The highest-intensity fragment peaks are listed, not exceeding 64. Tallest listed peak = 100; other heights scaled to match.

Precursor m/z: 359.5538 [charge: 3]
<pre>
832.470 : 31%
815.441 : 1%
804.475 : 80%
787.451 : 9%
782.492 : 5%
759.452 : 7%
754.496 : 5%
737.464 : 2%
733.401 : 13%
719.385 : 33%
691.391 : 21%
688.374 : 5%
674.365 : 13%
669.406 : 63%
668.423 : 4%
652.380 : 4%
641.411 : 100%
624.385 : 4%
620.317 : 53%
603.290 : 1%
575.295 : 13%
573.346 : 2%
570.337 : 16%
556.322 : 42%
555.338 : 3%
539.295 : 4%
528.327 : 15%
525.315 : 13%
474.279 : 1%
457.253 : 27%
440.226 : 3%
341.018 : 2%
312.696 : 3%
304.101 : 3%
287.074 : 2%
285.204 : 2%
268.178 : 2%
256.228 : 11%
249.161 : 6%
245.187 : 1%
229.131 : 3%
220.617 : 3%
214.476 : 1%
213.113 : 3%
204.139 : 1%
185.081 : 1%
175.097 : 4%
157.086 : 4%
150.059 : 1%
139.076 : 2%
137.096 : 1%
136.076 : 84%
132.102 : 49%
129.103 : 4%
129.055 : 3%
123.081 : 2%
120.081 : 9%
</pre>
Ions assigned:
mz,ion
132.102,y1
245.187,y2
285.204,b2
457.253,b4
229.131,b4++
556.322,b5
669.406,b6
832.470,b7
268.178,b2-NH3
440.226,b4-NH3
220.617,b4-NH3++
539.295,b5-NH3
652.380,b6-NH3
815.441,b7-NH3
528.327,a5
641.411,a6
804.475,a7
136.076,imm Y
ID: KRGDVIYIL, probability 0.99
Chemical formula: C50H85N13O13 | Theoretical neutral mass: 1075.6390 Da | Error: +0.5 ppm | Share of listed intensity explained: 64% | Cleavages seen: 6 of 8 | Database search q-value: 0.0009 | Observed mass: 1075.640 Da | Order not shown by the fragments: K1-R2, G3-D4

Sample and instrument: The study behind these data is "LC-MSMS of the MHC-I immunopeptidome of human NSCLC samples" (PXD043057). Organism of origin: Homo sapiens. Sample details: material: lung tumor tissue; clinical group: non-small cell lung carcinoma; extract: MHC class I immunoprecipitation (W6/32), eluted peptides. Enzyme: none (no digestion step). Acquired on orbitrap.